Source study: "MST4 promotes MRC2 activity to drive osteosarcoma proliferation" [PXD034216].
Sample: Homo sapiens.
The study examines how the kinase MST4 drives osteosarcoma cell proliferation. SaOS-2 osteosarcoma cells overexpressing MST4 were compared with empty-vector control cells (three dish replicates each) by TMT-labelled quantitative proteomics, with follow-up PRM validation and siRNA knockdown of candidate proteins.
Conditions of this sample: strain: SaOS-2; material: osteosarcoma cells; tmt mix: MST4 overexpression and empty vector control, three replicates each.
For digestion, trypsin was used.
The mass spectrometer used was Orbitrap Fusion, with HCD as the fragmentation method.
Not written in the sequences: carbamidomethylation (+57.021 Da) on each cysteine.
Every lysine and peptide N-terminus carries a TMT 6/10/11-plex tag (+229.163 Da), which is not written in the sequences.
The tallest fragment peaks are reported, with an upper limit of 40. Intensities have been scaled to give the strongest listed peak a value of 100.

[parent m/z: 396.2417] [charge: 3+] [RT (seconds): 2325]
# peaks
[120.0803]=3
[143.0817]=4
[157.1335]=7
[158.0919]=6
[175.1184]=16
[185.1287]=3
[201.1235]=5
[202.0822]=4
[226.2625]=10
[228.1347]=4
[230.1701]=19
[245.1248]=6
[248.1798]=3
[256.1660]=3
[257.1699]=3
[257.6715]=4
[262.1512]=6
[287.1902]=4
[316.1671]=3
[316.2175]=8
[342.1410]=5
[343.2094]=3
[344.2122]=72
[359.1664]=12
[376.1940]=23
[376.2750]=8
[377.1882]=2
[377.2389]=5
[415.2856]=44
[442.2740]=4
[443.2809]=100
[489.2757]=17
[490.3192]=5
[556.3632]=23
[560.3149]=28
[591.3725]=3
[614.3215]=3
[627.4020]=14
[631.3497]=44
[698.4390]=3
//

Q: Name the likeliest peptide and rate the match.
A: NVIAALNSR
How sure: 0.99
Close rivals: none

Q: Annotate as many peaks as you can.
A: 443.28 = b2, 344.21 = b1, 415.29 = a2, 631.35 = y6, 560.31 = y5, 376.19 = y3, 556.36 = b3, 230.17 = intact tag, 489.28 = y4, 175.12 = y1, 627.40 = b4, 359.17 = y3-NH3, 316.22 = a1, 157.13 = int IA-CO, 245.12 = y2-NH3, 262.15 = y2, 158.09 = y1-NH3, 202.08 = int NS, 143.08 = int AA, 228.13 = int LN, 614.32 = y6-NH3, 698.44 = b5, 185.13 = int IA, 256.17 = int IAA